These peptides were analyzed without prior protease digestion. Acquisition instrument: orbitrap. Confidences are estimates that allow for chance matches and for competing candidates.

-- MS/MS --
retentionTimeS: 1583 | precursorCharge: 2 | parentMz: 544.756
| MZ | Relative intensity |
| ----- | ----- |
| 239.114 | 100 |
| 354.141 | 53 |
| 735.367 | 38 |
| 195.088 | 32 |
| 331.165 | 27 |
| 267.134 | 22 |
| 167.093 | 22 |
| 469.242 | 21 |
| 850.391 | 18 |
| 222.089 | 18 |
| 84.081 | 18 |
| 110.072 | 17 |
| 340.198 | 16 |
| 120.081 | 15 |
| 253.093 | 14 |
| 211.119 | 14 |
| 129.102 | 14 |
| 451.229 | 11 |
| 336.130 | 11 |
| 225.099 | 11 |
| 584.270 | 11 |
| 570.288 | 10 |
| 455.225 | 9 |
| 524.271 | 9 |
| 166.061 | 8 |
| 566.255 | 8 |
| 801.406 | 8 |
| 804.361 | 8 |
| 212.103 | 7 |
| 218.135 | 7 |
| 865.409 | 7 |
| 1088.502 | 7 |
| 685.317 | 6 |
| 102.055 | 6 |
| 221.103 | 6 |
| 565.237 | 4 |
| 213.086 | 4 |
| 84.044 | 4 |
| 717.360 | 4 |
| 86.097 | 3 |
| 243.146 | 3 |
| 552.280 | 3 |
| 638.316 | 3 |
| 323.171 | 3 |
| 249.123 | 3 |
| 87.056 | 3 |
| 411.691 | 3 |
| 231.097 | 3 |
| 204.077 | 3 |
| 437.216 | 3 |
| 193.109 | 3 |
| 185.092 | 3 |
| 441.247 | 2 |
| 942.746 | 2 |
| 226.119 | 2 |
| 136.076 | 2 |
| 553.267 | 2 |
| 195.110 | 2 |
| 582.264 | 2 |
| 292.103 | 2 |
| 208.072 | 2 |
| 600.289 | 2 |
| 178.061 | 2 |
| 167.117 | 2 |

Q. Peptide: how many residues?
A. It has 9 residues.

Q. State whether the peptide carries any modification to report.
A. Nope.

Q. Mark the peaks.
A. y2 +TF (267.134) | y4 +KE (524.271) | y5 +N (638.316) | y6 +P (735.367) | y7 +D (850.391) | b2 +TH (239.114) | b3 +D (354.141) | b5 +PN (565.237) | b7++ +KE (411.691) | y2-H2O (249.123) | y6-H2O (717.360) | b2-H2O (221.103) | b3-H2O (336.130) | b7-H2O (804.361) | a2 (211.119) | precursor (1088.502) | internal-DP-CO (185.092) | internal-PN (212.103) | internal-DP (213.086) | internal-HD-CO (225.099) | internal-ET (231.097) | internal-NK (243.146) | internal-HD (253.093) | internal-PNK (340.198) | internal-DPNK (455.225) | internal-PNKE (469.242) | internal-PNKET (570.288) | imm E-H2O (84.044) | imm K-NH3 (84.081) | imm N (87.056) | imm E (102.055) | imm H (110.072) | imm F (120.081)

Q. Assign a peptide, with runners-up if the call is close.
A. {"THDPNKETF": "99%"}

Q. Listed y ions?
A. y2, y4, y5, y6 and y7.

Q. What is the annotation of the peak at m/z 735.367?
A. The peak at m/z 735.367 is y6: the last 6 residues (PNKETF), charge 1+.

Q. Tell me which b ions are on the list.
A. b2, b3, b5 and b7.